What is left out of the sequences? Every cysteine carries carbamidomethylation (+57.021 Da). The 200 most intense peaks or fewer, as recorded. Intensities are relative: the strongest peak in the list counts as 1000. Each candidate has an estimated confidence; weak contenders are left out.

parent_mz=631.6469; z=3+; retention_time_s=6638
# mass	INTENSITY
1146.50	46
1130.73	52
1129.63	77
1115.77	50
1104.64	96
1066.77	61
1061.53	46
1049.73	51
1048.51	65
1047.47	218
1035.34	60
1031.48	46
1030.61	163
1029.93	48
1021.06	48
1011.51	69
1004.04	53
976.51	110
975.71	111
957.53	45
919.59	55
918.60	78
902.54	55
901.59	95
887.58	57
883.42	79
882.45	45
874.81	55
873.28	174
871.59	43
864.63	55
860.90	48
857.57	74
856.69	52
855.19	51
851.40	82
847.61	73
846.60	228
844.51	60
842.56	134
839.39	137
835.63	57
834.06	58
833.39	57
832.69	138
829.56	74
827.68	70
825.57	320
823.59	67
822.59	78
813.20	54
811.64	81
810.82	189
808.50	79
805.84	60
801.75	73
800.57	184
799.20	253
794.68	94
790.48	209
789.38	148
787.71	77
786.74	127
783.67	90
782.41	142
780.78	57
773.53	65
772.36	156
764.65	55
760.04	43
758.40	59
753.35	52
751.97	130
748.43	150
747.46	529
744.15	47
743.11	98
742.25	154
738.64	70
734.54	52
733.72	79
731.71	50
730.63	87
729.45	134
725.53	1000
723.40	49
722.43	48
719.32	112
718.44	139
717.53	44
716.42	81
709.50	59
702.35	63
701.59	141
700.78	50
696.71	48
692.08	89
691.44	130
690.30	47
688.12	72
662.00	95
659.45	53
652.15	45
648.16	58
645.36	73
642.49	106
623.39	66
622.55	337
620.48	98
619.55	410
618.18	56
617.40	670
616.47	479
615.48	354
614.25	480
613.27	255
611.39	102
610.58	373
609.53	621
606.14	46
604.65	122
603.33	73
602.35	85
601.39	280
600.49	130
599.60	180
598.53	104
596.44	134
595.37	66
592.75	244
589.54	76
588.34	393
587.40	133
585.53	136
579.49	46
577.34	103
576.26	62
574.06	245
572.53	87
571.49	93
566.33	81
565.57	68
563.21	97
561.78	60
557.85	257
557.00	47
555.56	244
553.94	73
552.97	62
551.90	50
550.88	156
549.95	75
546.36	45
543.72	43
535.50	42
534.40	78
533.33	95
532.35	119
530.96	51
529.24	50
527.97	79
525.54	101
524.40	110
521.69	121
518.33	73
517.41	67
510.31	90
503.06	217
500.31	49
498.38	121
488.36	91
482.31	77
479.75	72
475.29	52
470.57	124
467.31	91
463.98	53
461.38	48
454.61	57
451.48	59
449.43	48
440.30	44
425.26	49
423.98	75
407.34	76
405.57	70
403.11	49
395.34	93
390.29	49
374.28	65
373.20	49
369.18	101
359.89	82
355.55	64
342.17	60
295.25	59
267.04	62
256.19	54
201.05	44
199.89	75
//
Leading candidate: (+43.01)-RQENFAEEVMNQVKK
Conf.: weak, 60%
Neutral mass: 1891.919 Da
Annotated peaks:
359.89	b5++
395.34	b6++
488.36	y8++
524.40	b8++
574.06	b9++
588.34	y10++
616.47	y5+
662.00	y11++
718.44	b5+
729.45	y6-H2O+
747.46	y6+
748.43	y6+ 13C
772.36	b6-NH3+
773.53	b6-NH3+ 13C
783.67	y13++
789.38	b6+
846.60	y7+
975.71	y8+
1047.47	b8+
1048.51	b8+ 13C
1104.64	y9+
1146.50	b9+

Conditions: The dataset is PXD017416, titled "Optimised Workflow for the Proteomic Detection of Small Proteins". Sample species: Bacillus subtilis subsp. subtilis str. 168. Sample details: strain: 168 trp+; material: cells; extract: Lys-C digest; method: LTQ Orbitrap Elite, CID. These are CID spectra. Fragment masses are of low resolution, good to about 0.5 m/z.